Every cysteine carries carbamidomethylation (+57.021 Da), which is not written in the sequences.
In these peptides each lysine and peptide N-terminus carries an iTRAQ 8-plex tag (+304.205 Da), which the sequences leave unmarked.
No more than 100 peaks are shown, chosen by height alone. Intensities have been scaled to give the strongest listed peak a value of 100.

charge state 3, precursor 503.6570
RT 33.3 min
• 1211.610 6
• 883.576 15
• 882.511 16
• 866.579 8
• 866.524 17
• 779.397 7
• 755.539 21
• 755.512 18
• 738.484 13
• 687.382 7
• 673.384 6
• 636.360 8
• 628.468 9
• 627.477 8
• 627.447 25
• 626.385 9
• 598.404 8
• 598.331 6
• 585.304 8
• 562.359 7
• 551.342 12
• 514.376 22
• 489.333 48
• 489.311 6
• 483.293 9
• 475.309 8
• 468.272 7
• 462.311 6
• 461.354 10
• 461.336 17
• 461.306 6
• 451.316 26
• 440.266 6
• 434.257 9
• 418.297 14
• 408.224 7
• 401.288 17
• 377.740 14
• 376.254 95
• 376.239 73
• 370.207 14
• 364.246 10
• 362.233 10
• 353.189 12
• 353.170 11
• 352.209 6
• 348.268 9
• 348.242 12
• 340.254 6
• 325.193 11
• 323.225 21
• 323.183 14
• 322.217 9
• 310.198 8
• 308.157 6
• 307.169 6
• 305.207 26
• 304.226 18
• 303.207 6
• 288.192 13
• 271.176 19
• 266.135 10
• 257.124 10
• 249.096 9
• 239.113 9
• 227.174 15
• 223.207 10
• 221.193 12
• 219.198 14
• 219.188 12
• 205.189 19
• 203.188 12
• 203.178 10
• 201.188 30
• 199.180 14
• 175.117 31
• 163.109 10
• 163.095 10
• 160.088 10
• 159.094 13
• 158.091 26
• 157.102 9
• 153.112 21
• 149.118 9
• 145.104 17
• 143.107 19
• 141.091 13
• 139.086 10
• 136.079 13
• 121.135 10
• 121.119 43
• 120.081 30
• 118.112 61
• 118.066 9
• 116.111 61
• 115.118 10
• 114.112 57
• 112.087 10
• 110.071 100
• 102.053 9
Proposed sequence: AIHQQILLLR
Confidence in the match: 99%
Molecular formula: C62[13C]7H121N20[15N]O16
Mass error: -0.9 ppm
Cleavages seen: 8 of 9
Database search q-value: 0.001
Organism: Felis catus
Identified fragments: 110.07 imm H; 376.25 b1; 116.11 reporter ion; 118.11 reporter ion; 114.11 reporter ion; 489.33 b2; 121.12 reporter ion; 175.12 y1; 158.09 y1-NH3; 627.45 y5; 514.38 y4; 271.18 y2-NH3; 755.51 y6; 401.29 y3; 461.34 a2; 882.51 b5; 883.58 y7; 370.21 internal-QQI; 738.48 y6-NH3; 115.12 reporter ion; 112.09 imm R-NH3; 483.29 internal-QQIL; 626.39 b3; 598.40 a3

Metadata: This one is from Felis catus. Experimental condition: time: 7 days post-infection. The enzyme used for digestion was trypsin. Spectra were acquired on TripleTOF 5600.